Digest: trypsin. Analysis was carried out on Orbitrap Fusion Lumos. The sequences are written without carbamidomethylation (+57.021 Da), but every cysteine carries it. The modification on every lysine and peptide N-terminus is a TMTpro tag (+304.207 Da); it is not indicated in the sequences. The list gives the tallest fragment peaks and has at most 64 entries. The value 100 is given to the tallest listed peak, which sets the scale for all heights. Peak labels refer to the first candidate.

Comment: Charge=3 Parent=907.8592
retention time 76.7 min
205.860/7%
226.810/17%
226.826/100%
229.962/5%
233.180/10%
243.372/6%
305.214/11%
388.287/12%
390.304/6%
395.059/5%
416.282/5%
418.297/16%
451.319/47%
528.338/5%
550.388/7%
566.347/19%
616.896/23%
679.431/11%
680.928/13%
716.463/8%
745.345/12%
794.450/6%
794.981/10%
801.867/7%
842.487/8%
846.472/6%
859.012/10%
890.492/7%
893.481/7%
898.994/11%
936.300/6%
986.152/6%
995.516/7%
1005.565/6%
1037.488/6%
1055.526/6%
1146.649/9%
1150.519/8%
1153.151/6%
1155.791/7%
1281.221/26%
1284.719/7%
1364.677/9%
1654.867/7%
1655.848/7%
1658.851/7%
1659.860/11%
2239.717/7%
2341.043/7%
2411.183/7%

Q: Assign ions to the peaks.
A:
| m/z | ion |
|---|---|
| 451.319 | y1 |
| 566.347 | y2 |
| 679.431 | y3 |
| 842.487 | y4 |
| 1005.565 | y5 |
| 418.297 | b1 |
| 616.896 | b6++ |
| 680.928 | b7++ |
| 794.981 | b9++ |
| 859.012 | b10++ |
| 390.304 | a1 |
| 305.214 | cleaved tag |

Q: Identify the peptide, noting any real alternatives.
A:
- LGIKPDQVEQYYIDK - very strong

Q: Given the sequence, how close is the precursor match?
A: The calculated m/z is 907.8596, so the error is -0.5 ppm.

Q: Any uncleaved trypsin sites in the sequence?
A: There are none.

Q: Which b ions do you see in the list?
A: b1, b6, b7, b9 and b10.